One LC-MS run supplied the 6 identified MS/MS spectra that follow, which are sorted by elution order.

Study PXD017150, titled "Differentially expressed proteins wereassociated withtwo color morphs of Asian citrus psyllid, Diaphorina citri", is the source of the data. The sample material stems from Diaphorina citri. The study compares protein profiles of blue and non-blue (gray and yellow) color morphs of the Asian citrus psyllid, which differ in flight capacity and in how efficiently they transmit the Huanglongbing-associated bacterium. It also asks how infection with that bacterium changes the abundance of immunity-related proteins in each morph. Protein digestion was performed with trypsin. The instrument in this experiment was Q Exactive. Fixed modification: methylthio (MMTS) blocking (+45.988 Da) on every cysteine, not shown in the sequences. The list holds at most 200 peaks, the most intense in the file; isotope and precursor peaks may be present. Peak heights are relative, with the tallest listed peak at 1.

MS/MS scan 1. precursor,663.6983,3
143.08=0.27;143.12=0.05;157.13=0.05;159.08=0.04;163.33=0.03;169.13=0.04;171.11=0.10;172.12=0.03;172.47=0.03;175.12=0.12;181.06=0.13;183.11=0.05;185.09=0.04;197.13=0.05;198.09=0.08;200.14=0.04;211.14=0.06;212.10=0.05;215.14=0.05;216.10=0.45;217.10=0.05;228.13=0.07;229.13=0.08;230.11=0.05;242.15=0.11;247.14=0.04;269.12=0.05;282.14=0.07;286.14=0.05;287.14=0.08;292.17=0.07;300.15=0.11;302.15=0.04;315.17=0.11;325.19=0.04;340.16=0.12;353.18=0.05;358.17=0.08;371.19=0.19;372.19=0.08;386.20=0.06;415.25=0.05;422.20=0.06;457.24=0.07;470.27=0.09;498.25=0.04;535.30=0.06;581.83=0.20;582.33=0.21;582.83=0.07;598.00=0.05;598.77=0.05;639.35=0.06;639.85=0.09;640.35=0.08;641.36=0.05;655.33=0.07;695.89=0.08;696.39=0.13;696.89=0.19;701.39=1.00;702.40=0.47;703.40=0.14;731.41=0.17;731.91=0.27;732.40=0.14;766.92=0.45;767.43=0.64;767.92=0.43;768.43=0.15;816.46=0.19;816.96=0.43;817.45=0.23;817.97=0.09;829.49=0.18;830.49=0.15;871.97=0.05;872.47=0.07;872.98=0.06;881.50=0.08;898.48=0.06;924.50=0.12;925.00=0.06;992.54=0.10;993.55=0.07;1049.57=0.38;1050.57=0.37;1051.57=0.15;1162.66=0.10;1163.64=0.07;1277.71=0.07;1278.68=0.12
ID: AASQVAALDIGYKPGTSAIR
Confidence in the match: 99%
Competing matches: none in contention
Peak annotations:
143.08,b2
143.12,int. VA-CO
159.08,int. AS
171.11,int. VA
172.12,int. VA isotope
175.12,y1
198.09,int. SQ-H2O
200.14,int. QV-CO
212.10,b3-H2O
216.10,int. SQ
217.10,int. SQ isotope
228.13,int. QV
230.11,b3
242.15,int. VAA
269.12,int. ASQ-H2O
286.14,int. DIG
287.14,int. ASQ
292.17,int. YK
300.15,int. ALD
315.17,int. SQV
340.16,b4-H2O
358.17,b4
371.19,int. AALD
372.19,int. AALD isotope
386.20,int. ASQV
415.25,y8 2+
457.24,b5
581.83,y11 2+
582.33,y11 2+ isotope
582.83,y11 2+ 2nd isotope
639.35,y12 2+
639.85,y12 2+ isotope
640.35,y12 2+ 2nd isotope
695.89,y13 2+
696.39,y13 2+ isotope
696.89,y13 2+ 2nd isotope
701.39,y7
702.40,y7 isotope
703.40,y7 2nd isotope
731.41,y14 2+
731.91,y14 2+ isotope
732.40,y14 2+ 2nd isotope
766.92,y15 2+
767.43,y15 2+ isotope
767.92,y15 2+ 2nd isotope
768.43,y15 2+ 3rd isotope
816.46,y16 2+
829.49,y8
830.49,y8 isotope
871.97,y17-NH3 2+
872.47,y17-NH3 2+ isotope
872.98,y17-NH3 2+ 2nd isotope
1049.57,y10
1050.57,y10 isotope
1051.57,y10 2nd isotope
1162.66,y11

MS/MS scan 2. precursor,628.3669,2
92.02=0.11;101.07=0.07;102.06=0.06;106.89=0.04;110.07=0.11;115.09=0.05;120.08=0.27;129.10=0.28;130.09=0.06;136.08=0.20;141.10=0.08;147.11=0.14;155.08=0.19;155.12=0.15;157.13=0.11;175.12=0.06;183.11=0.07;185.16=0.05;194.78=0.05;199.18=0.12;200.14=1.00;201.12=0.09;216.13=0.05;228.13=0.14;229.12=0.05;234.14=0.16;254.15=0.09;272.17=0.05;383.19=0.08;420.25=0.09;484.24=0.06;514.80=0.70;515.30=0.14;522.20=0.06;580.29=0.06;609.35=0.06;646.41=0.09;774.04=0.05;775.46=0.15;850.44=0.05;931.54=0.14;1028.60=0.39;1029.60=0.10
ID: NIPGVELISVSK
Confidence in the match: 99%
Competing matches: none in contention
Peak annotations:
102.06,E immonium
129.10,y1-H2O
130.09,y1-NH3
147.11,y1
155.08,int. PG
183.11,int. IS-H2O
200.14,a2
201.12,int. IS
216.13,y2-H2O
228.13,b2
229.12,int. VE
234.14,y2
254.15,int. PGV
383.19,int. PGVE
420.25,y4
514.80,y10 2+
515.30,y10 2+ isotope
646.41,y6
775.46,y7
931.54,y9
1028.60,y10
1029.60,y10 isotope

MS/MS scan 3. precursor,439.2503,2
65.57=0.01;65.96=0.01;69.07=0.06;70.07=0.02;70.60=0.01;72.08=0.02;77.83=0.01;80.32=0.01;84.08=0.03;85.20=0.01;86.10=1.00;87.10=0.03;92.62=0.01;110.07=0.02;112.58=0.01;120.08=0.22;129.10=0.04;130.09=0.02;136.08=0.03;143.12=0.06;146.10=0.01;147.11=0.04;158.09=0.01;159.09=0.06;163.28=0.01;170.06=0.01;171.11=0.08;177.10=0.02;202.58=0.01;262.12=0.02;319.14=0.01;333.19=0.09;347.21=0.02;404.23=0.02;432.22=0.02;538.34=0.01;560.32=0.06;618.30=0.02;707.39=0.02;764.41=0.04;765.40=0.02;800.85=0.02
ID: IGFGGLWK
Confidence in the match: 99%
Competing matches: none in contention
Peak annotations:
84.08,K-NH3 immonium
86.10,L/I immonium
87.10,L/I immonium isotope
120.08,F immonium
129.10,y1-H2O
130.09,y1-NH3
143.12,a2
147.11,y1
159.09,W immonium
171.11,b2
262.12,int. GFG
319.14,int. GFGG
333.19,y2
404.23,a5
432.22,b5
560.32,y5
707.39,y6
764.41,y7

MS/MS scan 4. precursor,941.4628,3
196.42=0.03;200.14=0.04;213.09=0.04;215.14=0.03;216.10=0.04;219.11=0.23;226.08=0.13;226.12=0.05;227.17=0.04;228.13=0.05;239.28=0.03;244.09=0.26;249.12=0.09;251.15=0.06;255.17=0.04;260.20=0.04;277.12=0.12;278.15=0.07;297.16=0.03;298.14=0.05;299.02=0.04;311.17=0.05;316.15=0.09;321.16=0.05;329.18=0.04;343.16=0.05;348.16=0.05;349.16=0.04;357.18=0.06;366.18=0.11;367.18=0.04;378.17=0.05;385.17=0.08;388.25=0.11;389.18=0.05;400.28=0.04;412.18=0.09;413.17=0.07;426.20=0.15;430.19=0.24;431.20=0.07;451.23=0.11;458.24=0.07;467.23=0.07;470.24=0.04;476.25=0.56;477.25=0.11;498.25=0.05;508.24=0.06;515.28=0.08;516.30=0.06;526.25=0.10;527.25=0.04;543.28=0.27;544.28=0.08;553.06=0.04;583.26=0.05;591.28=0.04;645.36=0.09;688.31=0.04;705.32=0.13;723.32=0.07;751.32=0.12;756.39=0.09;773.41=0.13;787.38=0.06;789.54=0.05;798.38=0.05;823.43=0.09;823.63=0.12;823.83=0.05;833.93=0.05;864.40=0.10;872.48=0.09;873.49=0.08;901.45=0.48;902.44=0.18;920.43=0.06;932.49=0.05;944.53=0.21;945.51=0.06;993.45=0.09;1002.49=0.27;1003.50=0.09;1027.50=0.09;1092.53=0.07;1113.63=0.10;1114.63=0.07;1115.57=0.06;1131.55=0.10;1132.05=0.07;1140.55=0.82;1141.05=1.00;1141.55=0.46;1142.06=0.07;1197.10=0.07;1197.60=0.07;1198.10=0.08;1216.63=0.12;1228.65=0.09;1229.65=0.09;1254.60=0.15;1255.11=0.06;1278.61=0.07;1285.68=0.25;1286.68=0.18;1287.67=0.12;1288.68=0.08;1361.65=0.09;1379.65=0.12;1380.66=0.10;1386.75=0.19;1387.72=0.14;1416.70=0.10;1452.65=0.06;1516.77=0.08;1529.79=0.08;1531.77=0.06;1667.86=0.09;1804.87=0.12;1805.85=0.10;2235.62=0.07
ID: SVENLPEGQMAHLEATLTPVNDPTMK
Confidence in the match: 99%
Competing matches: none in contention
Peak annotations:
200.14,int. NL-CO
213.09,int. DP
215.14,int. TL
216.10,int. EN-CO
226.08,int. EN-H2O
228.13,int. NL
244.09,int. EN
251.15,int. HL
278.15,y2
298.14,b3-H2O
311.17,int. PVN
316.15,b3
343.16,int. VEN
357.18,int. ENL
412.18,b4-H2O
413.17,b4-NH3
426.20,int. PVND
430.19,b4
431.20,b4 isotope
451.23,y8 2+
458.24,y4-H2O
476.25,y4
477.25,y4 isotope
515.28,a5
526.25,b5-NH3
527.25,b5-NH3 isotope
543.28,b5
544.28,b5 isotope
591.28,y5
705.32,y6
756.39,y14-H2O 2+
787.38,y7-NH3
833.93,y15 2+
901.45,y8
902.44,y8 isotope
1002.49,y9
1003.50,y9 isotope
1027.50,y19 2+
1115.57,y10
1131.55,y21-H2O 2+
1132.05,y21-H2O 2+ isotope
1140.55,y21 2+
1141.05,y21 2+ isotope
1141.55,y21 2+ 2nd isotope
1142.06,y21 2+ 3rd isotope
1197.10,y22 2+
1197.60,y22 2+ isotope
1198.10,y22 2+ 2nd isotope
1216.63,y11
1287.67,y12
1288.68,y12 isotope
1416.70,y13
1529.79,y14

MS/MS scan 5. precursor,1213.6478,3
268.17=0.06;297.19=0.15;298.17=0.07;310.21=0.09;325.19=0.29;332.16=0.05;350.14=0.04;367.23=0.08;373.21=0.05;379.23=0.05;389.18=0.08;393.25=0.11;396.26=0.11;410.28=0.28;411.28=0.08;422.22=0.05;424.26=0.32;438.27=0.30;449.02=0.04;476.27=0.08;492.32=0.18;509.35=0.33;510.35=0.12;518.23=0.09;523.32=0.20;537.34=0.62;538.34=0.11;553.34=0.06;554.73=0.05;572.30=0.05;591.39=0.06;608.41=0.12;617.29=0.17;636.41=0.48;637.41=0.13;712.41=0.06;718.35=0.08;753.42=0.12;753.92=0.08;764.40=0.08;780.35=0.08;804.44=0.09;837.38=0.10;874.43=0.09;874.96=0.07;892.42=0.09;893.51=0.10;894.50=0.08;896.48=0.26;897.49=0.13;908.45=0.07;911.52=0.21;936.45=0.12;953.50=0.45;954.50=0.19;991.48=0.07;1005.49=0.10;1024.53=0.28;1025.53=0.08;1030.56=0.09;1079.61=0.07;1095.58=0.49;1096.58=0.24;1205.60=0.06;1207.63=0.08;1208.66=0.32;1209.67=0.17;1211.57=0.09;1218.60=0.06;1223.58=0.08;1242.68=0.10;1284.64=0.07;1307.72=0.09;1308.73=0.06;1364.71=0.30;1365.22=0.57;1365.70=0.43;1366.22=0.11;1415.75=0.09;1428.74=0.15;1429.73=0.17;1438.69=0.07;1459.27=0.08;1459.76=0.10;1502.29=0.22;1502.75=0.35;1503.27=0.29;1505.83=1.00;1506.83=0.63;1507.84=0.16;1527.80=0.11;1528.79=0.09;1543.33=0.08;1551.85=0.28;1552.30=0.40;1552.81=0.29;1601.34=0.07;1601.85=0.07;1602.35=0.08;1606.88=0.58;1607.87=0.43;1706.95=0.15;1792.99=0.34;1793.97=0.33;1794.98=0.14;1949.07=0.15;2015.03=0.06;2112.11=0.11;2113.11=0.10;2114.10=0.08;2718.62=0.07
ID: LGGPIVVSSTPAYGEVYGVSVTPTVIAAGPSHVTVEK
Confidence in the match: 99%
Competing matches: none in contention
Peak annotations:
268.17,int. GPI
297.19,a4
298.17,int. VTP
310.21,int. PIV
325.19,b4
332.16,int. PAY
350.14,int. YGE
367.23,int. GPIV
373.21,int. VVSS
389.18,int. PAYG
410.28,a5
411.28,a5 isotope
438.27,b5
476.27,y4
509.35,a6
510.35,a6 isotope
518.23,int. PAYGE
537.34,b6
538.34,b6 isotope
553.34,int. PTVIAA
608.41,a7
617.29,int. PAYGEV
636.41,b7
637.41,b7 isotope
712.41,y6
753.42,y15 2+
753.92,y15 2+ isotope
893.51,b10-H2O
896.48,y8
897.49,y8 isotope
911.52,b10
953.50,y9
954.50,y9 isotope
1024.53,y10
1025.53,y10 isotope
1079.61,b12
1095.58,y11
1096.58,y11 isotope
1207.63,p-H2O 3+
1208.66,y12
1209.67,y12 isotope
1242.68,b13
1307.72,y13
1308.73,y13 isotope
1364.71,y27 2+
1365.22,y27 2+ isotope
1428.74,b15
1502.29,y30 2+
1505.83,y15
1506.83,y15 isotope
1507.84,y15 2nd isotope
1527.80,b16
1528.79,b16 isotope
1601.34,y32 2+
1601.85,y32 2+ isotope
1602.35,y32 2+ 2nd isotope
1606.88,y16
1792.99,y18
1949.07,y20
2015.03,b21-H2O
2112.11,y21
2113.11,y21 isotope
2114.10,y21 2nd isotope

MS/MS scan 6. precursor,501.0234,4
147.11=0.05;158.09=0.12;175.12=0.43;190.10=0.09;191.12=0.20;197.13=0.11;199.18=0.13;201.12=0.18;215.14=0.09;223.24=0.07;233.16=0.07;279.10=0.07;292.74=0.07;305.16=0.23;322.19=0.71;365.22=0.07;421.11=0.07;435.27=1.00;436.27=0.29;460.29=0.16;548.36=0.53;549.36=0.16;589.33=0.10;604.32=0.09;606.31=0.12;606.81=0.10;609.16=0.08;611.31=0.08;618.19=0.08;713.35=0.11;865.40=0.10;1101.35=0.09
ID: AFKLESEKYDLEIIFR
Confidence in the match: 90%
Competing matches: none in contention
Peak annotations:
158.09,y1-NH3
175.12,y1
191.12,a2
279.10,int. YD
305.16,y2-NH3
322.19,y2
435.27,y3
436.27,y3 isotope
460.29,b4
548.36,y4
549.36,y4 isotope
589.33,b5
606.31,b10 2+
606.81,b10 2+ isotope